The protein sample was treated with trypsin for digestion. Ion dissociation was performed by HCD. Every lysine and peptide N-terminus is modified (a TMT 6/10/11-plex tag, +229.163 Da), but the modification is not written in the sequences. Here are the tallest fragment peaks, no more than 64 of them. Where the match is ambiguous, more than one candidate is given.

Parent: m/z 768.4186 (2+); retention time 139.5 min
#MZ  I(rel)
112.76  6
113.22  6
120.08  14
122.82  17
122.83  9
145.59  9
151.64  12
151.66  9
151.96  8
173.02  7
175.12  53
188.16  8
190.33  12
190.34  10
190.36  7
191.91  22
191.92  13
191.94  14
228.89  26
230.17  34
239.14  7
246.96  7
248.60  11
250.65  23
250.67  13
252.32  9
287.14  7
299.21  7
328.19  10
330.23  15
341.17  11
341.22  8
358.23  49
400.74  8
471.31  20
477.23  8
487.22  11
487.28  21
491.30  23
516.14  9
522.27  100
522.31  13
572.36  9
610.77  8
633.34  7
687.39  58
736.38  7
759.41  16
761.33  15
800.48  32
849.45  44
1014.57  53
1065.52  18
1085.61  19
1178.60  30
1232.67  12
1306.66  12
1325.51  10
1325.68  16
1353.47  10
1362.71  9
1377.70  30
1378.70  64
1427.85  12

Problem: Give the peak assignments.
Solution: imm F at 120.08 | y1 at 175.12 | tag ion at 230.17 | y2-NH3 at 287.14 | int. DLV at 328.19 | a1 at 330.23 | b1 at 358.23 | b2 at 471.31 | y4 at 522.27 | b3 at 572.36 | b4 at 687.39 | parent-H2O++ at 759.41 | b5 at 800.48 | y7 at 849.45 | b7 at 1014.57 | y9 at 1065.52 | b8 at 1085.61 | y10 at 1178.60 | b9 at 1232.67

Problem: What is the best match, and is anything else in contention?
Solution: {"QITDLVDAFER": 0.99}